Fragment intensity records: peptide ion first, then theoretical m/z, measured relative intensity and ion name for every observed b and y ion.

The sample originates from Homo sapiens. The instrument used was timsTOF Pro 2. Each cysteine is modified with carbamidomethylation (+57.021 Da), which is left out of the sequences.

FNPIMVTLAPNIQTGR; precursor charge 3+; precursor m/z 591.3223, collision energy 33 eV
262.12 47 b2
393.22 41 y7++
461.25 24 y4
472.26 25 b4
574.33 100 y5
603.30 23 b5
650.86 48 y12++
688.37 24 y6
702.36 38 b6
785.43 43 y7
803.41 46 b7
856.46 40 y8
916.50 27 b8
969.55 31 y9
1070.60 3 y10
1169.66 9 y11

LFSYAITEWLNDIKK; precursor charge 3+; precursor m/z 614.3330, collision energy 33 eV
275.21 15 y2
503.32 85 y4
582.29 57 b5
617.36 59 y5
665.87 94 y11++
730.45 43 y6
790.92 100 y13++
916.53 23 y7
925.47 15 b8
1045.57 79 y8
1259.70 6 y10

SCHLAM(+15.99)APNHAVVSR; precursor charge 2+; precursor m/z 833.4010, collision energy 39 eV
460.29 79 y4
498.21 31 b4
569.25 100 b5
668.38 84 y6
716.29 91 b6
879.48 65 y8
1097.55 53 y10
1168.59 75 y11

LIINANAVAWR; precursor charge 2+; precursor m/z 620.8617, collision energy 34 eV
227.18 52 b2
340.26 38 b3
361.20 32 y2
432.24 39 y3
454.30 31 b4
525.34 33 b5
531.30 35 y4
602.34 38 y5
639.38 53 b6
710.42 3 b7
716.38 42 y6
787.42 51 y7
809.49 37 b8
880.53 25 b9
901.46 100 y8
1014.55 99 y9
1127.63 32 y10

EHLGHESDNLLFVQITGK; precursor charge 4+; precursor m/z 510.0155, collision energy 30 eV
204.13 23 y2
267.11 16 b2
287.64 34 b5++
305.18 33 y3
380.19 29 b3
418.27 30 y4
437.21 16 b4
453.19 23 b8++
509.82 34 y9++
510.21 100 b9++
546.32 19 y5
566.75 29 b10++
574.27 35 b5
645.39 38 y6
703.32 2 b6
792.46 36 y7
905.37 15 b8
905.55 3 y8
1019.42 16 b9
1132.50 14 b10

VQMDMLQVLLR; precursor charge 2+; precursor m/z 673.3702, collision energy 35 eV
359.17 100 b3
401.29 69 y3
474.20 46 b4
500.36 69 y4
605.24 58 b5
628.41 90 y5
741.50 31 y6
846.38 87 b7
872.54 38 y7
987.57 19 y8
1118.61 81 y9
1246.66 21 y10

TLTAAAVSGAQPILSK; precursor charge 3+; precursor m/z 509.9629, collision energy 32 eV
215.14 55 b2
316.19 22 b3
347.23 44 y3
458.26 100 b5
460.31 33 y4
529.30 51 b6
557.37 80 y5
685.42 47 y6
756.46 49 y7
813.48 60 y8
843.46 96 b10
900.51 56 y9

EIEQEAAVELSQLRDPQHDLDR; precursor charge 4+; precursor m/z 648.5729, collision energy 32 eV
243.13 42 b2
372.18 48 b3
392.19 52 y6++
403.23 68 y3
440.72 48 y7++
500.24 45 b4
518.26 39 y4
576.28 55 y9++
629.28 33 b5
655.32 47 y5
696.85 59 y11++
740.37 50 y12++
771.35 34 b7
783.37 35 y6
796.91 30 y13++
861.43 47 y14++
870.42 100 b8
880.43 3 y7
910.97 35 y15++
982.00 47 y17++
995.45 29 y8
1046.52 35 y18++

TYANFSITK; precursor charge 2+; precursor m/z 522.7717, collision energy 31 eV
265.12 47 b2
336.16 74 b3
361.24 65 y3
448.28 88 y4
450.20 100 b4
595.34 5 y5
684.30 39 b6
709.39 59 y6
780.43 76 y7

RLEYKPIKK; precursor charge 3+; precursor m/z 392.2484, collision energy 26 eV
270.19 16 b2
275.21 16 y2
388.29 29 y3
399.24 100 b3
450.77 10 b7++
453.28 13 y7++
485.34 58 y4
514.82 18 b8++
562.30 62 b4
613.44 13 y5
690.39 30 b5
776.50 9 y6
900.53 18 b7
905.55 15 y7

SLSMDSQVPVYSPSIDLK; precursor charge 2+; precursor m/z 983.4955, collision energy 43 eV
288.16 71 b3
375.22 28 y3
488.31 22 y4
534.22 39 b5
575.34 27 y5
621.25 24 b6
672.39 42 y6
749.31 47 b7
759.42 59 y7
848.38 59 b8
922.49 21 y8
1044.50 19 b10
1118.61 100 y10
1207.57 29 b11
1217.68 20 y11
1294.60 21 b12
1345.74 23 y12
1432.77 20 y13